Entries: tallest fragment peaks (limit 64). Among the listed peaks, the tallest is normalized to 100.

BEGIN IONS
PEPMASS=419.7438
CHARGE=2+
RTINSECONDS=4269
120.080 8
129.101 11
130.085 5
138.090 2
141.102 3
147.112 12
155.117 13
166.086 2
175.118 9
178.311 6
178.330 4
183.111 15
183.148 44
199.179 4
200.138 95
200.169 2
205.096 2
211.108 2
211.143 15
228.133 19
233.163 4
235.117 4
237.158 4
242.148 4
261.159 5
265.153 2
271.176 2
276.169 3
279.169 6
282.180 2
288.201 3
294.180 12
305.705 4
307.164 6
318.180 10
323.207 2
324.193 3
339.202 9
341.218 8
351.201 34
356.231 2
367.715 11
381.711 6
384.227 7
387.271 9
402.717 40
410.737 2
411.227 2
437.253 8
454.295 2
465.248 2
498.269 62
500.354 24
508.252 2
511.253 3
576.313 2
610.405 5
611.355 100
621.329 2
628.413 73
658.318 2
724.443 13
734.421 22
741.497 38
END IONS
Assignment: NLLFGFK (secure)
Modified residues: none
Formula: C42H63N9O9
Error: -2.2 ppm
Intensity explained: 50%
Bonds covered: 6 of 6
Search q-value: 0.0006
Observed mass: 837.473 Da
Residues whose order the peaks leave open: none
Assignments: 611.355 is y5, 200.138 is a2, 498.269 is y4, 351.201 is y3, 228.133 is b2, 724.443 is y6, 294.180 is y2, 147.112 is y1, 129.101 is y1-H2O, 318.180 is int. LFG, 120.080 is F immonium, 341.218 is b3, 261.159 is int. LF, 130.085 is y1-NH3, 233.163 is int. LF-CO, 276.169 is y2-H2O, 324.193 is b3-NH3, 410.737 is precursor-H2O²⁺, 211.108 is b2-NH3, 323.207 is b3-H2O, 411.227 is precursor-NH3²⁺, 205.096 is int. FG, 465.248 is int. LFGF

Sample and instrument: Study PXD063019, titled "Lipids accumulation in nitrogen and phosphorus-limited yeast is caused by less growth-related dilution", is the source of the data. Organisms in this study: Yarrowia lipolytica and Rhodotorula toruloides. Recorded for this sample: strain: IFO0880; material: cells; method: label-free data-dependent acquisition, Orbitrap Fusion Lumos. Cleavage enzyme: trypsin. MS/MS fragmentation: HCD.